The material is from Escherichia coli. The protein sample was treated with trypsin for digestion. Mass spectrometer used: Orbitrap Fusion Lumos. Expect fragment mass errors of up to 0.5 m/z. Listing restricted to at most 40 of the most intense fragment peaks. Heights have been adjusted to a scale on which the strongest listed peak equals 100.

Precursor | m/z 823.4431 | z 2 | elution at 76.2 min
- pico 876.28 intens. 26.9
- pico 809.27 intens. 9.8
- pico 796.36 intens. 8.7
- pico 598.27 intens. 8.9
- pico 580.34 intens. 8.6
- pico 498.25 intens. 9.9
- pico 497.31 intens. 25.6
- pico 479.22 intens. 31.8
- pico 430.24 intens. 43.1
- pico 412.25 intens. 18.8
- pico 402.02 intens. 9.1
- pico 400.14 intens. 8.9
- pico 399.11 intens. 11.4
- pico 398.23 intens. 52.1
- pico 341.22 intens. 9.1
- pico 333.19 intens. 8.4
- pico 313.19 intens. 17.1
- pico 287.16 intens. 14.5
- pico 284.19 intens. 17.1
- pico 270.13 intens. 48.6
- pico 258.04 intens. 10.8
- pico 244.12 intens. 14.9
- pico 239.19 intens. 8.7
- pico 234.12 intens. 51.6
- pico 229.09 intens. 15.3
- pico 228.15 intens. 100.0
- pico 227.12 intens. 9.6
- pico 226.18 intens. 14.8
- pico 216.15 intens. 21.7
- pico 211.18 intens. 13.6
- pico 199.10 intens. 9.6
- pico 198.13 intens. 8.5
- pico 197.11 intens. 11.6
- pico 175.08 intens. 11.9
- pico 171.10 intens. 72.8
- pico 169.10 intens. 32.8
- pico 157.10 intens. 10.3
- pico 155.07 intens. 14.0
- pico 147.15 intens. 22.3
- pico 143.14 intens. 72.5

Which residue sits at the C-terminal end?
Lysine, symbol K.

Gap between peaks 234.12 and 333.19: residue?
That is a gap of 99.07, so it matches valine (V) (residue mass 99.07).

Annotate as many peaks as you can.
  147.15 y1 +K
  234.12 y2 +S
  333.19 y3 +V
  430.24 y4 +P
  809.27 y7 +TYD
  171.10 b2 +AV
  228.15 b3 +G
  341.22 b4 +L
  216.15 y2-H2O
  412.25 y4-H2O
  143.14 a2
  313.19 a4

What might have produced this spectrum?
AVGLPGDKVTYDPVSK
Match confidence: 99%